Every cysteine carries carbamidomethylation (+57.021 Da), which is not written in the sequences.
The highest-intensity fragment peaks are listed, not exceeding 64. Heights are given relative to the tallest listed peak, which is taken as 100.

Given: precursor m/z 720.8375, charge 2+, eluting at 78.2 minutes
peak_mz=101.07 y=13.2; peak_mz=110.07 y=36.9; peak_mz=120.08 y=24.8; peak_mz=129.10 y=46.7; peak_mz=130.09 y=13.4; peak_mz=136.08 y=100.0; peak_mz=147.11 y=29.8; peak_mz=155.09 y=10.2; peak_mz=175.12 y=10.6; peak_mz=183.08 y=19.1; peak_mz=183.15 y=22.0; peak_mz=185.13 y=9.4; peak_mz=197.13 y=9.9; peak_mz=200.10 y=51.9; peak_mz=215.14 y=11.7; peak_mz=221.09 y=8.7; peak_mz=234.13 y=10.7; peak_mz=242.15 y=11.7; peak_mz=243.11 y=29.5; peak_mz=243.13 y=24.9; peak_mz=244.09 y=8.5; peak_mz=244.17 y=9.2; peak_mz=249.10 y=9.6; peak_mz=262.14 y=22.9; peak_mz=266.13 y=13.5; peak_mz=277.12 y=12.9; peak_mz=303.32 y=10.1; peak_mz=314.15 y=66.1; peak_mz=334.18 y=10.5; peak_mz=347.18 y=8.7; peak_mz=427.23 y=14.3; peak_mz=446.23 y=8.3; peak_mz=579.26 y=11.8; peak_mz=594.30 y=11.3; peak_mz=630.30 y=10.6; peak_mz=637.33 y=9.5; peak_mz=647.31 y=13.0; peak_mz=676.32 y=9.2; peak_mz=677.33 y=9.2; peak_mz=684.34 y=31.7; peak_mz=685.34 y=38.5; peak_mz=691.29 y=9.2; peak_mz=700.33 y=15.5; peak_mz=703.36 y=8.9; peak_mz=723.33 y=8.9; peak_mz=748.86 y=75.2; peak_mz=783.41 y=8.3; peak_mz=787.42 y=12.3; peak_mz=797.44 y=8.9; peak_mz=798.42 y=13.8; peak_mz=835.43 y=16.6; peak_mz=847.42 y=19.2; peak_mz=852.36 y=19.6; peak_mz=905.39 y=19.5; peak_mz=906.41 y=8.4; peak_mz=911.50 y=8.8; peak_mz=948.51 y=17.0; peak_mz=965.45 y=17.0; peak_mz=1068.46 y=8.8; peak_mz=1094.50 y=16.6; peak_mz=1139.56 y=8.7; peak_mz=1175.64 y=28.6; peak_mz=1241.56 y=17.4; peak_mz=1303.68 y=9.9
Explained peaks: {"y1 +K": 147.11, "y5": 594.30, "y6 +E": 723.33, "y7 +E": 852.36, "y8 +I": 965.45, "y9 +E": 1094.50, "y10 +F": 1241.56, "b2 +AQ": 200.10, "b3 +F": 347.18, "y1-18": 129.10, "y1-17": 130.09, "y11-18^2": 676.32, "b2-17": 183.08, "b6-18": 700.33, "immonium Q": 101.07, "immonium F": 120.08}
Possible peptides:
1. AQFEIEEGENFK (confident, 99%)
Mods: none
Monoisotopic mass: 1439.6569 Da
Share of listed intensity explained: 27%
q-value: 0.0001
Observed mass: 1439.660 Da
Residues whose order the peaks leave open: A1-Q2, G8-F11

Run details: Peptides were produced with trypsin as the protease. Peptides were fragmented with HCD.